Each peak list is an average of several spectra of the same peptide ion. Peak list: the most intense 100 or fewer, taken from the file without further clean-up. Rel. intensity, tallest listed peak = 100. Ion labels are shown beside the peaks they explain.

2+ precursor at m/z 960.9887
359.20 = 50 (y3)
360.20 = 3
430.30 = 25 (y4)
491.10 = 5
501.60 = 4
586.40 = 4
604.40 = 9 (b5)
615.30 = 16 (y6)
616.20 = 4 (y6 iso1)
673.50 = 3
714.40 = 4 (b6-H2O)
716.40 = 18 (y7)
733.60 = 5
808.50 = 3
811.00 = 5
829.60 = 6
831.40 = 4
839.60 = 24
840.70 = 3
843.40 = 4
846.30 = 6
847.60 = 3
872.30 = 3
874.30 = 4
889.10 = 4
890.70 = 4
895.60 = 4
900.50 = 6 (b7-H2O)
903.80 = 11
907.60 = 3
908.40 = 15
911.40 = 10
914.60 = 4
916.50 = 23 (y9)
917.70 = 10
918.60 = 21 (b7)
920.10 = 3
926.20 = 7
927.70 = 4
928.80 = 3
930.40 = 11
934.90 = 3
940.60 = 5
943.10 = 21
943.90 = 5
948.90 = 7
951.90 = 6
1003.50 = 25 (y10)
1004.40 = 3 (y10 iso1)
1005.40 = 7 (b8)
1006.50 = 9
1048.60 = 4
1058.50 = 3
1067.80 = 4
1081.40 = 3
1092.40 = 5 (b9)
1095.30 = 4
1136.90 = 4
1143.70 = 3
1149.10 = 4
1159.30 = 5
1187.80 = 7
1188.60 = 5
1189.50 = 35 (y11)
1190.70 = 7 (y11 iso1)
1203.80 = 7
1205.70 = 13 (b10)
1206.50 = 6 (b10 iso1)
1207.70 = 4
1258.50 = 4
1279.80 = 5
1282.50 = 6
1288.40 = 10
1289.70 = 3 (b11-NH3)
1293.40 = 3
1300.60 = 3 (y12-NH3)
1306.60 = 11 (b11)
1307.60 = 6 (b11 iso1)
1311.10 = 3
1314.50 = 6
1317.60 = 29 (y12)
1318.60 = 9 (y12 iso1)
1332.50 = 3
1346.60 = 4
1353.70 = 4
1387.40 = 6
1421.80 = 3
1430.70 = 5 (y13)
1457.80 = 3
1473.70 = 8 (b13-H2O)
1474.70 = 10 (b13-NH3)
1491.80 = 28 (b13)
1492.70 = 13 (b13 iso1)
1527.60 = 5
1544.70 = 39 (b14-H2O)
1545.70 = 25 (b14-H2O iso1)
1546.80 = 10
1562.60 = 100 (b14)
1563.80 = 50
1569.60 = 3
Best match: TEFLIQWSSLTNAAPDK 0.99
Chemical formula: C87H133N21O28 | Calculated mass: 1919.9629 Da | Source protein: ATPase-like fidgetin (alf1, O43078) | Residues: 502-518 | Protein's organism: Schizosaccharomyces pombe | Stretches of unproven order: T1-L4, N12-A13, P15-K17

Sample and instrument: The analysed material came from Schizosaccharomyces pombe. Fragmentation used: CID. The fragment scans are low resolution (about ±0.5 m/z).